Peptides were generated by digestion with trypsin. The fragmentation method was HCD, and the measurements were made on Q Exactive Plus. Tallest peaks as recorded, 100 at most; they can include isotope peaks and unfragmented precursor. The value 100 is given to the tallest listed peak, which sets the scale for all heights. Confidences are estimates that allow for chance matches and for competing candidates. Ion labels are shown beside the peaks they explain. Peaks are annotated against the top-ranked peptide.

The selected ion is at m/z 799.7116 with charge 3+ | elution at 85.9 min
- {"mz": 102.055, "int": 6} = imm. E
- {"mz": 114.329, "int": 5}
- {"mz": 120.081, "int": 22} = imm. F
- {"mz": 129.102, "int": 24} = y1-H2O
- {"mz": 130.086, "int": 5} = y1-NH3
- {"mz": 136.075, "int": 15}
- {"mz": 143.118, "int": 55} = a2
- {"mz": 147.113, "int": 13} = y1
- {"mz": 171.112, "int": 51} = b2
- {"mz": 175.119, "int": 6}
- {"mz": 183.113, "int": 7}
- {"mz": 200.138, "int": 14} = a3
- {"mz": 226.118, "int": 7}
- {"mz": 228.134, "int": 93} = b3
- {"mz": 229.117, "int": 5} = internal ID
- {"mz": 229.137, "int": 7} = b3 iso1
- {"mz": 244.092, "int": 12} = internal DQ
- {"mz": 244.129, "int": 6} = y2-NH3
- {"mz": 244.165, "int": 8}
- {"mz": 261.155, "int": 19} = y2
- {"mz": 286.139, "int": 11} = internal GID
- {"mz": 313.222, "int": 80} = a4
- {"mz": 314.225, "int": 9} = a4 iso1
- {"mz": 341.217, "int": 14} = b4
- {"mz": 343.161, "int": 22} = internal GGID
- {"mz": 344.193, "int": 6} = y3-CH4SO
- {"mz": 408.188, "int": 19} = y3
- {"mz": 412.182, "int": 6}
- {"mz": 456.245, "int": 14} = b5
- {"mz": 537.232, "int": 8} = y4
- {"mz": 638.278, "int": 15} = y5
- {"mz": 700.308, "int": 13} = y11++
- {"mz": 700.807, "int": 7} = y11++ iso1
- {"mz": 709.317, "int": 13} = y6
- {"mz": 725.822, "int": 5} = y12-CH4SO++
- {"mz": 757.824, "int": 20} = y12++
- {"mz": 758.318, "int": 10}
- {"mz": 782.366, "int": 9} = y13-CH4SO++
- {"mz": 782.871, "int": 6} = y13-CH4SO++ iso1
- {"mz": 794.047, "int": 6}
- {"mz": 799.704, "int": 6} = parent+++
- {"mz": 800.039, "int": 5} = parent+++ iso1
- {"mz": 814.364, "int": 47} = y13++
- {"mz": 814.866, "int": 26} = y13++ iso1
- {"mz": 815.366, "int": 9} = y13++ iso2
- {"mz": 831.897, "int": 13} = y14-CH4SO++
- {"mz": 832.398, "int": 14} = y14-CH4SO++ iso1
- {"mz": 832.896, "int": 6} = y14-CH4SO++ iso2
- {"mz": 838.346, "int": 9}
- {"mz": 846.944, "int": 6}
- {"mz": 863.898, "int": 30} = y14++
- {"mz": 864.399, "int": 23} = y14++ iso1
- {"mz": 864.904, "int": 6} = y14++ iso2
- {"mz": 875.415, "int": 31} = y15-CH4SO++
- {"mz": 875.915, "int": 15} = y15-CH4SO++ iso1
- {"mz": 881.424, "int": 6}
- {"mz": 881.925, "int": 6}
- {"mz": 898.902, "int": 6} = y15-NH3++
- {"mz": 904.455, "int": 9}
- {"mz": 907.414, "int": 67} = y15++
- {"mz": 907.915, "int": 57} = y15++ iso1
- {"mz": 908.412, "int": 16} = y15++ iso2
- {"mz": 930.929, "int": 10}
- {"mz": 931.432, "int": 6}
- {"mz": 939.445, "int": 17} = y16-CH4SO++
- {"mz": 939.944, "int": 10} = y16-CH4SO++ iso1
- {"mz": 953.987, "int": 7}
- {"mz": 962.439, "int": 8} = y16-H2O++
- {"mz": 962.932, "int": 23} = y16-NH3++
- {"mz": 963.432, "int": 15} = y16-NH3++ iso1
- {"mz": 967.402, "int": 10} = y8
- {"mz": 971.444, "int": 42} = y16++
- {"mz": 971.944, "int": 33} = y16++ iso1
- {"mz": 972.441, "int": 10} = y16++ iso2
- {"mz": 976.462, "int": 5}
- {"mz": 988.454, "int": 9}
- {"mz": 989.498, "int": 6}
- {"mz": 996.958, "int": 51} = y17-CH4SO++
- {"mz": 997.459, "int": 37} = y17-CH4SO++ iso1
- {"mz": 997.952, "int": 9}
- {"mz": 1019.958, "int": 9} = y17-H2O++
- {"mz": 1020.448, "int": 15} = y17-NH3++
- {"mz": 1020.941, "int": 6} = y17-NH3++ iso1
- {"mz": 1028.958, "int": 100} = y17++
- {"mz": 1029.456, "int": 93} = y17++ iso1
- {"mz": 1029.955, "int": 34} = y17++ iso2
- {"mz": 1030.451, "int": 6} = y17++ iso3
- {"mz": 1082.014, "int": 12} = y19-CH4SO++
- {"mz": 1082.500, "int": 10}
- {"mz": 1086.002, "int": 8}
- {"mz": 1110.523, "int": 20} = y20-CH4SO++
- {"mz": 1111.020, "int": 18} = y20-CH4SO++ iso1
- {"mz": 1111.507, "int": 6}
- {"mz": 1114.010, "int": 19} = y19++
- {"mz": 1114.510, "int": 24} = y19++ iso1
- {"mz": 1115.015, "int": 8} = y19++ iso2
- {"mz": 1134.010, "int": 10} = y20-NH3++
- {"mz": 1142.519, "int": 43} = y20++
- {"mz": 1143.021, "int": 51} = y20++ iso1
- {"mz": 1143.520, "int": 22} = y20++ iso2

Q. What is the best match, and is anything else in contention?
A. LGGIDQSVIDRFEEEATEM(+15.99)NK - 0.99

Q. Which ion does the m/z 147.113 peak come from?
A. The ion y1 accounts for m/z 147.113: the last residue (K), charge 1+.

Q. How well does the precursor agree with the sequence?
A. The m/z should be 799.7128 in theory, so the error is -1.5 ppm.

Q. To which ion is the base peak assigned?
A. The identity of the m/z 1028.958 peak is y17++: the last 17 residues (DQSVIDRFEEEATEMNK), charge 2+.